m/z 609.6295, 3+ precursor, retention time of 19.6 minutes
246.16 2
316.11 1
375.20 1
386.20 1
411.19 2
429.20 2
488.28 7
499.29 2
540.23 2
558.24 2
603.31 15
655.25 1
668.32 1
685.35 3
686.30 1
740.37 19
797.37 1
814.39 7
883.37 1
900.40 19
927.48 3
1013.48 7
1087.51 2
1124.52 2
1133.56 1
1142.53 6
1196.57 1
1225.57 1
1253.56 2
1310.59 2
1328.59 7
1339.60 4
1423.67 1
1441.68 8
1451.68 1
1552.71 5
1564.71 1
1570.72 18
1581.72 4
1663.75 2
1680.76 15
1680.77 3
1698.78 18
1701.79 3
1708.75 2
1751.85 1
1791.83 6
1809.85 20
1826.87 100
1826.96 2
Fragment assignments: 246.16 [y2], 375.20 [y3], 488.28 [y4], 603.31 [y5], 740.37 [y6], 900.40 [y7], 1013.48 [y8], 1142.53 [y9], 1328.59 [y10], 1441.68 [y11], 1570.72 [y12], 1698.78 [y13], 386.20 [b3], 499.29 [b4], 685.35 [b5], 814.39 [b6], 927.48 [b7], 1087.51 [b8], 1339.60 [b10], 1581.72 [b12], 883.37 [y7-NH3], 1124.52 [y9-H2O], 1310.59 [y10-H2O], 1423.67 [y11-H2O], 1552.71 [y12-H2O], 1680.77 [y13-H2O], 668.32 [b5-NH3], 797.37 [b6-NH3], 1564.71 [b12-NH3], 1826.87 [precursor], 316.11 [internal E[+57.0215]E], 411.19 [internal ELE[+57.0215]-H2O], 429.20 [internal ELE[+57.0215]], 558.24 [internal ELE[+57.0215]E]
Top hit: KQELE[+57.0215]EIC[+57.0215]HDLEAR (likely)

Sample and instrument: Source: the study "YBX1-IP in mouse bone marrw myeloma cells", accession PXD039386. The origin of the sample is Mus musculus. Recorded for this sample: material: bone marrow myeloma cells; treatment: immunoprecipitation with anti-YBX1 antibody; extract: YBX1 immunoprecipitate, in-gel trypsin digest. Proteolytic enzyme: trypsin. Mass spectrometer: Q Exactive HF. Fragmentation method: CID.